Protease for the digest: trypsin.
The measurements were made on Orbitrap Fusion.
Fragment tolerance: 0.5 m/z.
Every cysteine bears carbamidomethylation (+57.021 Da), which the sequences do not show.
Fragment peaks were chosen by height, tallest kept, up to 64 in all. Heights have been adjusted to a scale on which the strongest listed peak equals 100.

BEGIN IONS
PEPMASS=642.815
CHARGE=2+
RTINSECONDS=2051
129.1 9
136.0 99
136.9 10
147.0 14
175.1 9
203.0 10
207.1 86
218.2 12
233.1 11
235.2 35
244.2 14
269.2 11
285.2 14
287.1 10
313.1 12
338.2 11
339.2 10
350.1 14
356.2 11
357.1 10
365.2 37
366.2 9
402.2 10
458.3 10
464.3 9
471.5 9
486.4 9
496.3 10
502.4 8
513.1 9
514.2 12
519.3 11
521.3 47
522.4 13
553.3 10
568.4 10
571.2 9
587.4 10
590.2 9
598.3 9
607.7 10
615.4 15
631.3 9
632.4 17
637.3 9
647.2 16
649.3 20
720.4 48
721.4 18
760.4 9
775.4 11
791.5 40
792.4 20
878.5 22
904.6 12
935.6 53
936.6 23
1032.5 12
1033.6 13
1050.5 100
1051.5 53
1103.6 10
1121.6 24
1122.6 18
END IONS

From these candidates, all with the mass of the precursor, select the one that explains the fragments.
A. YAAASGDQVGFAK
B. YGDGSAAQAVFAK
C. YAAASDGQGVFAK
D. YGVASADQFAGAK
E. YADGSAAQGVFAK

(E)
Matched fragment ions of the b and y series: 9 for A, 5 for B, 9 for C, 4 for D and 14 for E.

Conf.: 99%
Marked peaks:
ion	m/z
y1-H2O	129.1
y1	147.0
a2	207.1
y2	218.2
b2	235.2
b3	350.1
y3	365.2
y3 isotope	366.2
y4	464.3
y5	521.3
y5 isotope	522.4
y6	649.3
y7	720.4
y7 isotope	721.4
y8	791.5
y8 isotope	792.4
y9	878.5
y10	935.6
y10 isotope	936.6
y11-H2O	1032.5
y11	1050.5
y11 isotope	1051.5
y12	1121.6
y12 isotope	1122.6